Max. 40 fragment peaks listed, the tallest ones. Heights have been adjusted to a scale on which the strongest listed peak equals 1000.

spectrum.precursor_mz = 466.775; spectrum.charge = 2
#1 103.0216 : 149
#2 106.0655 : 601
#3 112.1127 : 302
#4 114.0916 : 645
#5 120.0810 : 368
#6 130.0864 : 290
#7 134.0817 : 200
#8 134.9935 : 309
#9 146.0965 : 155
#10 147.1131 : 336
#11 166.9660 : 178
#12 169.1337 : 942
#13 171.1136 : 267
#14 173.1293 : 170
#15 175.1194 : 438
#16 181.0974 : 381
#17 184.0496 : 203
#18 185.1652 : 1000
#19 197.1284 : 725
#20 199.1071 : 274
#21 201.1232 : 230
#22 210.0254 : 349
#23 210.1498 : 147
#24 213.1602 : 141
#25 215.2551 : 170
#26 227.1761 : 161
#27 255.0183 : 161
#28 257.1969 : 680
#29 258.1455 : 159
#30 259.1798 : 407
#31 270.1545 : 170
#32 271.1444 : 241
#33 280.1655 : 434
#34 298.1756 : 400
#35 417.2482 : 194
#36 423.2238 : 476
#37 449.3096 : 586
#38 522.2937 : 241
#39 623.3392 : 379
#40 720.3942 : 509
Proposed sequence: IVPTVFEK (99%)
Molecular formula: C45H73N9O12; Theoretical neutral mass: 931.5379 Da; Share of listed intensity explained: 33%; Cleavages seen: 5 of 7; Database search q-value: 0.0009; Protein: COPII vesicle protein, putative (8032833, B7PXJ9); Taxon: Ixodes scapularis
Ion assignments: 147.1131 y_1 | 423.2238 y_3 | 522.2937 y_4 | 623.3392 y_5 | 720.3942 y_6 | 213.1602 b_2 | 130.0864 y_1-NH3 | 258.1455 y_2-H2O | 185.1652 a_2 | 280.1655 internal VPT-H2O | 298.1756 internal VPT | 120.0810 imm. F

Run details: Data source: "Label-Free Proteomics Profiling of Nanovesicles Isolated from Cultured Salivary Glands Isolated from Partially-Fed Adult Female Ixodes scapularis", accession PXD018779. The sample comes from Ixodes scapularis. Experimental condition: material: salivary gland extracellular vesicles; time: partially fed adult female, 24 hours ex vivo culture; medium: L15C300 vesicle-free medium; extract: sucrose gradient vesicle fraction. Cleaved with trypsin. Data acquired on Q Exactive HF.